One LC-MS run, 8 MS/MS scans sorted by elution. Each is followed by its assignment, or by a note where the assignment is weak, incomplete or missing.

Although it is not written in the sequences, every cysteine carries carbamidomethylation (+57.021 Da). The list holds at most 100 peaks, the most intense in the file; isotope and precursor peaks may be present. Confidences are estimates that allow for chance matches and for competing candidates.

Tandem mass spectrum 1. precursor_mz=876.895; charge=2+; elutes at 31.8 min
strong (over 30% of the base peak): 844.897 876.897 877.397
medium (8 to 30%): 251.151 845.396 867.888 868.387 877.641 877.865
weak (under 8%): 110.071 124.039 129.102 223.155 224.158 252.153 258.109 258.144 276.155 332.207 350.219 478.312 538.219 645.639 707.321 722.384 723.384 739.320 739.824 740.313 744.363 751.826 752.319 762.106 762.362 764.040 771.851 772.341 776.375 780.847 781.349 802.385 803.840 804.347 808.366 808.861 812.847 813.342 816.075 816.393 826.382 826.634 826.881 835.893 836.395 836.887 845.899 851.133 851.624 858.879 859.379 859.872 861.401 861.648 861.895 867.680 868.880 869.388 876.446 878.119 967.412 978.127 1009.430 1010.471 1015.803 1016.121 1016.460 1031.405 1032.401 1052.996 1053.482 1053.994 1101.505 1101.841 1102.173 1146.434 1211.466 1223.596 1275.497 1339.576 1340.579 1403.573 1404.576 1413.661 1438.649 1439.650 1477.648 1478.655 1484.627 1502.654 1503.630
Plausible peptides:
#1 HLVKEDGSQAQM[+15.9949]DEK with a sodium ion in place of a proton (+21.982 Da) (unlocalised) [90%]
Precursor neutral mass: 1751.775 Da
Peak assignments: immonium H (110.071), y1-H2O (129.102), a2 (223.155), a2 13C (224.158), b2 (251.151), b2 13C (252.153), y2-H2O (258.144), y2 (276.155), b3-H2O (332.207), b3 (350.219), b4 (478.312), y4 (538.219), b13++ (739.320), b13++ 13C (739.824), b6 (744.363), y13++ (751.826), b14++ (803.840), b14++ 13C (804.347), y14++ (808.366), y14++ 13C (808.861), p-CH4SO++ (844.897), p-CH4SO++ 13C (845.396), p-CH4SO++ 13C2 (845.899), p-H2O++ (867.888), p-H2O++ 13C (868.387), p++ (876.897), p++ 13C (877.397), y9 (1009.430), b9 (1016.460), y10 (1146.434), y11 (1275.497), y12-CH4SO (1339.576), y12-CH4SO 13C (1340.579), y12 (1403.573), y12 13C (1404.576), y13-CH4SO (1438.649), y13-CH4SO 13C (1439.650), b13 (1477.648), b13 13C (1478.655), y13-H2O (1484.627), y13 (1502.654)

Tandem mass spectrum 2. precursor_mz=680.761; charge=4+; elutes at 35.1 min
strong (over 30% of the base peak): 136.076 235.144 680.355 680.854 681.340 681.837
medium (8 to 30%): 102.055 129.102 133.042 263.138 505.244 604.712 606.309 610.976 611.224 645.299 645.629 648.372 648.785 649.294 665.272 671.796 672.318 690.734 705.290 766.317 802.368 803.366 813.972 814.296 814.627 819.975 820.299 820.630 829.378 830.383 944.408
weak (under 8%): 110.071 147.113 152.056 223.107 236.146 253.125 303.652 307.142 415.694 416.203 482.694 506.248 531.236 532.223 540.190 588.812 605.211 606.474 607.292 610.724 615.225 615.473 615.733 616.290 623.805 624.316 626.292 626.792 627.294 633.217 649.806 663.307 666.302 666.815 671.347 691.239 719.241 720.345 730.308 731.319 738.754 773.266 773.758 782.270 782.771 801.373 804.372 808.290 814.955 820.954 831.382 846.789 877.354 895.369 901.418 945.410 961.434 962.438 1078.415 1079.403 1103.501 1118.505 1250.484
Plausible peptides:
#1 YVPCDHCHGSGAEGDGGS[-18.0106]ETCPTCK [15%]
#2 YVPCDHCHGSGAEGD[-18.0106]GGSETCPTCK [5%]
#3 YVPCD[-18.0106]HCHGSGAEGDGGSETCPTCK [5%]
Localization is not certain.
Precursor neutral mass: 2719.015 Da
Peak assignments under the best match: immonium E (102.055), immonium H (110.071), y1-H2O (129.102), immonium C(cam) (133.042), immonium Y (136.076), y1 (147.113), a2 (235.144), a2 13C (236.146), y4++ (253.125), b2 (263.138), y2 (307.142), y8++ (482.694), y4 (505.244), y4 13C (506.248), y23++++ (615.225), y23++++ 13C (615.473), y5 (665.272), y6 (766.317), y23+++ (819.975), y7-H2O (877.354), y7 (895.369), y10 (1078.415), y12 (1250.484)

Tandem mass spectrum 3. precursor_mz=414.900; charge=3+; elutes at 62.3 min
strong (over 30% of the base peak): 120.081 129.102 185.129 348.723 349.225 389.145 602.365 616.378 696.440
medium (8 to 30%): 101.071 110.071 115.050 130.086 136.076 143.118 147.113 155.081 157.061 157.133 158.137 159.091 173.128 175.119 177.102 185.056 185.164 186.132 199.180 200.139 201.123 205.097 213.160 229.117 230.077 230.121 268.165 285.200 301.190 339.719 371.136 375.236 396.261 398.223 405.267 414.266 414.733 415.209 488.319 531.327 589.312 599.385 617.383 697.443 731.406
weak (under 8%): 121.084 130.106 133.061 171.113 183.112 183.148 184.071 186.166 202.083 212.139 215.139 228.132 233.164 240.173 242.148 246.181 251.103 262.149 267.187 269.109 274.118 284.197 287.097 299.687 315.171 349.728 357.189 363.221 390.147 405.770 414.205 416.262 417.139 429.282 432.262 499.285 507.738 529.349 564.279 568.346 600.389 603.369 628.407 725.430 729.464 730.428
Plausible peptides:
#1 NN[+0.9840]GFIPGIKPGK [90%]
#2 N[+0.9840]NGFIPGIKPGK [10%]
Localization is not certain.
Molecular formula: C57H91N15O16
Explained intensity: 38%
Backbone bonds with an ion: 8 of 11
Precursor neutral mass: 1241.678 Da
Peak assignments under the best match: immonium F (120.081), immonium F 13C (121.084), y1-H2O (129.102), y1-NH3 (130.086), y1-H2O 13C (130.106), y1 (147.113), a2 (202.083), b2 (230.077), int(IPG) (268.165), b3 (287.097), y3 (301.190), y7++ (348.723), y7++ 13C (349.225), y7++ 13C2 (349.728), int(PGIK) (396.261), y8++ (405.267), y8++ 13C (405.770), b4-NH3 (417.139), y4 (429.282), y6 (599.385), y6 13C (600.389), y7 (696.440), y7 13C (697.443)

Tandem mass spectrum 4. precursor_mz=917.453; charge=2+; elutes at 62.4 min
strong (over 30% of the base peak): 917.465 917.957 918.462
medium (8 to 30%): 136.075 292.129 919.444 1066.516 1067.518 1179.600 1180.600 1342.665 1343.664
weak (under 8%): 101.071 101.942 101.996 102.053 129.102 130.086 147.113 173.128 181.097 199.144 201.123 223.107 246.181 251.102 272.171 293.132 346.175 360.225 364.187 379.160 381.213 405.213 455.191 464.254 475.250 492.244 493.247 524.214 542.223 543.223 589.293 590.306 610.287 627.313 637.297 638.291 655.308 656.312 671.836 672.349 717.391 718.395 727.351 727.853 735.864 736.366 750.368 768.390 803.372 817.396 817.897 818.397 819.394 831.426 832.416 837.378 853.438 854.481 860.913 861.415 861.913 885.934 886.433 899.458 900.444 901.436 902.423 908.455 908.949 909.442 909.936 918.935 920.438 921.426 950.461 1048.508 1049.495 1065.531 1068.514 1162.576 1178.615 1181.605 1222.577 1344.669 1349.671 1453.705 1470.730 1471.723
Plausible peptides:
#1 ISYQYIFSDKNN[+0.9840]NVK [95%]
Molecular formula: C83H124N20O27
Explained intensity: 45%
Backbone bonds with an ion: 14 of 14
Precursor neutral mass: 1832.891 Da
Peak assignments: immonium Q (101.071), y1-H2O (129.102), y1-NH3 (130.086), immonium Y (136.075), y1 (147.113), a2 (173.128), b2 (201.123), int(SY-CO) (223.107), y2 (246.181), int(SY) (251.102), int(YQ) (292.129), int(YQ) 13C (293.132), b3-H2O (346.175), y3 (360.225), b3 (364.187), int(SYQ) (379.160), int(QYI) (405.213), int(YQY) (455.191), a4 (464.254), y4 (475.250), b4 (492.244), b4 13C (493.247), int(SYQY) (542.223), int(SYQY) 13C (543.223), y5 (589.293), y10++ (590.306), a5 (627.313), b5-H2O (637.297), b5 (655.308), b5 13C (656.312), y11++ (671.836), y6 (717.391), y6 13C (718.395), y12-NH3++ (727.351), y12-NH3++ 13C (727.853), y12++ (735.864), y12++ 13C (736.366), b6 (768.390), y13++ (817.396), y13++ 13C (817.897), y13++ 13C2 (818.397), y7 (832.416), y14++ (860.913), y14++ 13C (861.415), y14++ 13C2 (861.913), y8-NH3 (902.423), p-H2O++ (908.455), p-NH3++ (908.949), y8 (919.444), y9-H2O (1048.508), y9-NH3 (1049.495), y9 (1066.516), y9 13C (1067.518), y9 13C2 (1068.514), y10-NH3 (1162.576), y10 (1179.600), y10 13C (1180.600), y10 13C2 (1181.605), y11 (1342.665), y11 13C (1343.664), y11 13C2 (1344.669), y12-NH3 (1453.705), y12 (1470.730), y12 13C (1471.723)

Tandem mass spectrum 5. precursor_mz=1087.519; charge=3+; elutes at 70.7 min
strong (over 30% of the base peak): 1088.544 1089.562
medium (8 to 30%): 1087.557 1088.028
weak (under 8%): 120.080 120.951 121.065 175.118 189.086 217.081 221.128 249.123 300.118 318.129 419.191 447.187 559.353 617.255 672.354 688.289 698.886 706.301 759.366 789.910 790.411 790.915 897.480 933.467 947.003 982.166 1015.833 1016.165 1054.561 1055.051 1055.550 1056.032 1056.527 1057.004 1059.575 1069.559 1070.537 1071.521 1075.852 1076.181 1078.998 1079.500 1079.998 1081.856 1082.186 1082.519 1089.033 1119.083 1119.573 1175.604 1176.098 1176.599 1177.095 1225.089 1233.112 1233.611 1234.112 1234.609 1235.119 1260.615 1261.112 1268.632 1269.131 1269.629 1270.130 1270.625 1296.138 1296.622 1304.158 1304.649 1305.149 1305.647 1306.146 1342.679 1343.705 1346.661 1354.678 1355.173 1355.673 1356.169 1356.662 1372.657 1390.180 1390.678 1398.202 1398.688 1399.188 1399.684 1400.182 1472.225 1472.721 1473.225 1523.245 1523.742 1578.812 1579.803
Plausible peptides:
#1 SETFSTAADNQSEVTIHVLQGERPMAAQN[+0.9840]K [65%]
#2 SETFSTAADNQSEVTIHVLQ[+0.9840]GERPMAAQNK [10%]
#3 SETFSTAADNQSEVTIHVLQGERPMAAQ[+0.9840]NK [10%]
Localization is not certain.
Precursor neutral mass: 3259.535 Da
Peak assignments under the best match: immonium F (120.080), a2 (189.086), b2 (217.081), b3-H2O (300.118), b3 (318.129), b4-H2O (447.187), y12++ (672.354), b7-H2O (706.301), y14++ (790.411), y14++ 13C (790.915), y16++ (897.480), y17++ (947.003), y19++ (1055.051), y19++ 13C (1055.550), b20-NH3++ (1071.521), p-NH3+++ (1081.856), p-NH3+++ 13C (1082.186), p-NH3+++ 13C2 (1082.519), y20++ (1119.083), y21++ (1176.098), y21++ 13C (1176.599), y21++ 13C2 (1177.095), y22-NH3++ (1225.089), y22++ (1233.611), y22++ 13C (1234.112), y22++ 13C2 (1234.609), y22++ 13C3 (1235.119), y23-NH3++ (1260.615), y23-NH3++ 13C (1261.112), y23++ (1269.131), y23++ 13C (1269.629), y23++ 13C2 (1270.130), y23++ 13C3 (1270.625), y24-NH3++ (1296.138), y24++ (1304.649), y24++ 13C (1305.149), y24++ 13C2 (1305.647), y24++ 13C3 (1306.146), y12 (1343.705), y25-NH3++ (1346.661), y25++ (1355.173), y25++ 13C (1355.673), y25++ 13C2 (1356.169), y25++ 13C3 (1356.662), y26-NH3++ (1390.180), y26-NH3++ 13C (1390.678), y26++ (1398.688), y26++ 13C (1399.188), y26++ 13C2 (1399.684), y26++ 13C3 (1400.182), y27++ (1472.225), y27++ 13C (1472.721), y27++ 13C2 (1473.225), y14 (1579.803)

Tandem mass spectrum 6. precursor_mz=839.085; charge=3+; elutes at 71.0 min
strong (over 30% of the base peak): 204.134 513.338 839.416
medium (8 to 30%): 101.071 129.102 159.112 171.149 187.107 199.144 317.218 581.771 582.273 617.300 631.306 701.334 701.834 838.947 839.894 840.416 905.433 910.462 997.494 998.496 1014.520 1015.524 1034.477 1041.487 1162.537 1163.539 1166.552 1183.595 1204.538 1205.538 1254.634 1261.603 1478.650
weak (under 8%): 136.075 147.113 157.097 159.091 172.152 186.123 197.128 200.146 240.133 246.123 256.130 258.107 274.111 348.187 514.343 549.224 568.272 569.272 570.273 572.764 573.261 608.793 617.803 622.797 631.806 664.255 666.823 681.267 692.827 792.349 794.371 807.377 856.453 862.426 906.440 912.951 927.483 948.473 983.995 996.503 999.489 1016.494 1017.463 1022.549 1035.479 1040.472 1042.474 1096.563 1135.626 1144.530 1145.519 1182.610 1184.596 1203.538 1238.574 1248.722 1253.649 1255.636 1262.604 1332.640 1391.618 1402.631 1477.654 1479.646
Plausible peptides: unidentified
Precursor neutral mass: 2514.233 Da

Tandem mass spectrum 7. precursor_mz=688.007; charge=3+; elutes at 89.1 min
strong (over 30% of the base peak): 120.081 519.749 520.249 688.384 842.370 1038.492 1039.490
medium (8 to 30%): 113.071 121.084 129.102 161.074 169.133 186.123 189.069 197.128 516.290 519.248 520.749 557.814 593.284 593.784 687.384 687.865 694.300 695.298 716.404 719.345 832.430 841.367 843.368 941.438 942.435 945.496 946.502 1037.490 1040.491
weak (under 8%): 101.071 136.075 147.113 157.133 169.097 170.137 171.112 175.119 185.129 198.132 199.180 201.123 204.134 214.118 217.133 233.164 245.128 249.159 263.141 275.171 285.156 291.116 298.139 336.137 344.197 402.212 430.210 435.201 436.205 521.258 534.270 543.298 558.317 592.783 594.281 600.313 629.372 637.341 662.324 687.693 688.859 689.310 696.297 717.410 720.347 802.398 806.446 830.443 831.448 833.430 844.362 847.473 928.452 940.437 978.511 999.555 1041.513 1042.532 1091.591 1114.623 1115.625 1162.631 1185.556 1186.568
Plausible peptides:
#1 LYDPAEISDLN[+0.9840]NSINNLR [80%]
#2 LYDPAEISDLNN[+0.9840]SINNLR [10%]
Localization is not certain.
Precursor neutral mass: 2060.999 Da
Peak assignments under the best match: immonium Y (136.075), y1 (175.119), a2 (249.159), y4 (516.290), y5 (629.372), y6 (716.404), y6 13C (717.410), b7 (802.398), y7 (830.443), y8-NH3 (928.452)

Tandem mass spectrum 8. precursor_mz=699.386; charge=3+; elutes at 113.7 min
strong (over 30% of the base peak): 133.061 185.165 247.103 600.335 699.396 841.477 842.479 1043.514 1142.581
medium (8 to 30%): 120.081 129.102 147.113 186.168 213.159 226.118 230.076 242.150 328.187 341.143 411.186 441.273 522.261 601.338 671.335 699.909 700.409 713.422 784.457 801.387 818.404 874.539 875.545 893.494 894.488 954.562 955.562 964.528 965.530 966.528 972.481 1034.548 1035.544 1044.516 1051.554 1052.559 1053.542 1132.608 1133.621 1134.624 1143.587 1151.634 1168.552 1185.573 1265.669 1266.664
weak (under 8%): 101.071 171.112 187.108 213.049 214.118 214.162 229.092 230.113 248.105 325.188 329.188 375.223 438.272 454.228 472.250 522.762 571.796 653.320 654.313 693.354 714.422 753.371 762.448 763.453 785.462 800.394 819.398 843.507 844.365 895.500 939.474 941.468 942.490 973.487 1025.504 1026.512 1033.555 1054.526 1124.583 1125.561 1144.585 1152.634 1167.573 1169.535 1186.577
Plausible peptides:
#1 IGN[+0.9840]GNTIFPGAVIGAIPQDLK [70%]
#2 IGNGN[+0.9840]TIFPGAVIGAIPQDLK [20%]
Localization is not certain.
Precursor neutral mass: 2095.136 Da
Peak assignments under the best match: immonium Q (101.071), immonium F (120.081), y1-H2O (129.102), y1 (147.113), b2 (171.112), int(PGA) (226.118), int(GN[+0.9840]G) (230.076), int(IGA) (242.150), int(PGAV) (325.188), int(PQD) (341.143), y3 (375.223), int(PGAVI) (438.272), int(IPQD) (454.228), y5 (600.335), y5 13C (601.338), b7-H2O (653.320), b7-NH3 (654.313), b7 (671.335), y6 (713.422), y6 13C (714.422), y7 (784.457), y7 13C (785.462), b8-H2O (800.394), b8 (818.404), y8 (841.477), y8 13C (842.479), y9 (954.562), y9 13C (955.562), b10 (972.481), b10 13C (973.487), b11-H2O (1025.504), b11-H2O 13C (1026.512), b11 (1043.514), b11 13C (1044.516), b12-H2O (1124.583), b12-NH3 (1125.561), b12 (1142.581), b12 13C (1143.587), b12 13C2 (1144.585)

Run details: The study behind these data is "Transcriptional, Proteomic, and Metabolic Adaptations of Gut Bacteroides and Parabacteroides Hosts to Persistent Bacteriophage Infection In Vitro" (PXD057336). Protein cleavage by trypsin. Instrument: Orbitrap Exploris 480; fragmentation: HCD.